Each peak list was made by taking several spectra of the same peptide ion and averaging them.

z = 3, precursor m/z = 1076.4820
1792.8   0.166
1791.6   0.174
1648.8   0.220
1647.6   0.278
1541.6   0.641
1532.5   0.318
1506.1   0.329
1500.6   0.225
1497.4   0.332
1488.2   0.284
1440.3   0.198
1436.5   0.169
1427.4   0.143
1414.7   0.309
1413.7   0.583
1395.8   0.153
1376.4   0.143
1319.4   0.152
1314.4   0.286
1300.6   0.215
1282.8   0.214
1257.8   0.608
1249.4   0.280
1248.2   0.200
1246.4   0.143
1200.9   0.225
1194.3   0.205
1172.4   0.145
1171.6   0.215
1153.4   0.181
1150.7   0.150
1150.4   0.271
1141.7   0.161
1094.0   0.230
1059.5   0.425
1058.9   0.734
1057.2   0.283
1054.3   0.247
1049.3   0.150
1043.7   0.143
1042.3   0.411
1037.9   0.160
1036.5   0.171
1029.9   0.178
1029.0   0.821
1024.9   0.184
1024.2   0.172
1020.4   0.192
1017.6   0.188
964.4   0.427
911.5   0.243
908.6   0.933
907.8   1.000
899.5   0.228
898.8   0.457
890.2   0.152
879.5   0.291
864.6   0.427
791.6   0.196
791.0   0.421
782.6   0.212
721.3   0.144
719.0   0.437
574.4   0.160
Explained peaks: 574.4 is y5; 719.0 is y13++; 721.3 is y6; 791.0 is y15++; 864.6 is y16++; 879.5 is y8; 907.8 is y17++; 911.5 is b8-H2O; 964.4 is y18++; 1017.6 is b18++; 1029.0 is y19++; 1042.3 is b9; 1150.4 is y21++; 1153.4 is b10-H2O; 1171.6 is b10; 1172.4 is b10 isotope; 1194.3 is y11; 1200.9 is y22++; 1257.8 is y23++; 1300.6 is b11; 1314.4 is y24++; 1413.7 is b12; 1414.7 is b12 isotope; 1436.5 is y13; 1440.3 is b26-H2O++; 1500.6 is b13; 1506.1 is b27++; 1541.6 is b28++; 1647.6 is b14; 1791.6 is b16
Peptide call: EIDDQLNTLEELSM[+15.9949]GSNQNSNSAM[+15.9949]DQLAK
Confidence in the match: 0.99
Other possibilities: none found
Molecular formula: C128H211N37O56S2 | Theoretical neutral mass: 3226.4242 Da | Intensity explained: 55% | Bond coverage: 17 of 28 | From protein: RNA polymerase-associated protein C651.09c (SPBC651.09c, O94667) | Taxon: Schizosaccharomyces pombe

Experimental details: Organism(s): Schizosaccharomyces pombe. Peptides were fragmented with CID. The fragment scans are low resolution (about ±0.5 m/z).